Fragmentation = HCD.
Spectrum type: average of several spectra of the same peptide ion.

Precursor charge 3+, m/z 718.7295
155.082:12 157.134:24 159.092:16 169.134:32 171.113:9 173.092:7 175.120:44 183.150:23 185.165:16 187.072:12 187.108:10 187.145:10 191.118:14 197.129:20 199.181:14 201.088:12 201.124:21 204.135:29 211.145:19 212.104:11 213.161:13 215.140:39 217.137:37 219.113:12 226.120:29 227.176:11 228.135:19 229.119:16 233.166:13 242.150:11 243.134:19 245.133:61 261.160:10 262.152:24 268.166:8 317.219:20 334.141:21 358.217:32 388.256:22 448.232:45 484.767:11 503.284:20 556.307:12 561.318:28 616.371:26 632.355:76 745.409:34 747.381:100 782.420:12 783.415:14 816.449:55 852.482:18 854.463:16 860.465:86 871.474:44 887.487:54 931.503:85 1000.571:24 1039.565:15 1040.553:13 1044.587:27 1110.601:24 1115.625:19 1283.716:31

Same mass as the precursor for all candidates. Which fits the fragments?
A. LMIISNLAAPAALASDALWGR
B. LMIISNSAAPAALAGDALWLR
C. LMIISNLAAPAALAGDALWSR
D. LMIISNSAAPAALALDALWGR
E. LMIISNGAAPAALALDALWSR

(E)
Matched b and y ions stand at 3 for A, 3 for B, 8 for C, 3 for D and 16 for E.

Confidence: 0.99
Matched peaks:
  159.092 immonium W
  175.120 y1
  187.072 int DA
  199.181 int II-CO
  201.124 int IS
  217.137 a2
  227.176 int II
  229.119 int LD
  245.133 b2
  262.152 y2
  358.217 b3
  448.232 y3
  561.318 y4
  632.355 y5
  747.381 y6
  782.420 b8-H2O
  783.415 b8-NH3
  860.465 y7
  871.474 b9
  931.503 y8
  1039.565 b11
  1040.553 b11 isotope
  1044.587 y9
  1110.601 b12
  1115.625 y10
  1283.716 y12